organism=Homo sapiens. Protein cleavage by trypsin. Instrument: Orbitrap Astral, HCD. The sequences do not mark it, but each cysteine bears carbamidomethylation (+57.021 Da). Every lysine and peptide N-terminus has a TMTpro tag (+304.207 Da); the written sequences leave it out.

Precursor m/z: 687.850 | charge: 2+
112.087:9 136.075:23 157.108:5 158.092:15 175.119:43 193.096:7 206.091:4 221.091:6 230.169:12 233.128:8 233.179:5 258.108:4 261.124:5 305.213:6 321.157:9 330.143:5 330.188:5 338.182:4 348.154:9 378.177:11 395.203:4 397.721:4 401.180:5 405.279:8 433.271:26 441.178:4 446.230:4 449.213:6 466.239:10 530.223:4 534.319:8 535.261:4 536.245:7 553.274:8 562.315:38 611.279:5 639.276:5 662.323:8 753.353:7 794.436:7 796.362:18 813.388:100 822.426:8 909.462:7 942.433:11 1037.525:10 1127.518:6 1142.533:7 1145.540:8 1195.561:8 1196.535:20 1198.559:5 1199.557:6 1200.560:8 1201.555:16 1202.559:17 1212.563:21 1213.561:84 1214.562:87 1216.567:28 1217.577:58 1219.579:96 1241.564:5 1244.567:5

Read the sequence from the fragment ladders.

The 2+ precursor ion, m/z 687.850, has neutral mass 1373.685 Da.

y series, reading in from the C-terminus, initial value water plus a proton (19.018):
y1 175.119: +156.101 = R
y2 338.182: +163.063 = Y
y3 395.203: +57.021 = G
y4 466.239: +71.036 = A
y5 553.274: +87.035 = S
y7 813.388: +260.114 = a gap (could be L/I + M(+15.99), or P + Y, in either order)
y8 942.433: +129.045 = E
Gap between the last y ion and the whole peptide (MH+): 432.26 = Q with the terminal +304.21

Stepping through the b ions from the N-terminus, beginning from a proton (1.007):
b1 433.271: +432.264 = Q with the terminal +304.21
b2 562.315: +129.044 = E
b4 822.426: +260.111 = a gap (could be L/I + M(+15.99), or P + Y, in either order)
b5 909.462: +87.036 = S
b ion 1037.525: +128.063 = a gap (could be Q, or A + G, in either order)
Spacing between the final b ion and MH+ minus water: 319.16 = a gap (could be R + Y, in either order)

So far the sequence reads QE<260.111>SAGYR, with masses in place of the unread parts.

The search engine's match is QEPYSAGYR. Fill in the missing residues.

Gap 260.111 -> PY (260.116)
Whole peptide: calculated 1373.690 Da, measured 1373.685.

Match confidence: high
Fragment matches: 813.39: y7, 175.12: y1, 562.32: b2, 433.27: b1, 136.08: immonium Y, 796.36: y7-NH3, 158.09: y1-NH3, 942.43: y8, 378.18: y3-NH3, 466.24: y4, 1037.53: b7, 321.16: y2-NH3, 348.15: int. PYS, 112.09: immonium R-NH3, 534.32: a2, 405.28: a1, 822.43: b4, 553.27: y5, 909.46: b5, 794.44: a4, 536.25: y5-NH3, 449.21: y4-NH3, 305.21: whole tag, 330.14: int. PYS-H2O, 639.28: int. PYSAGY, 157.11: y1-H2O, 395.20: y3, 338.18: y2, 535.26: y5-H2O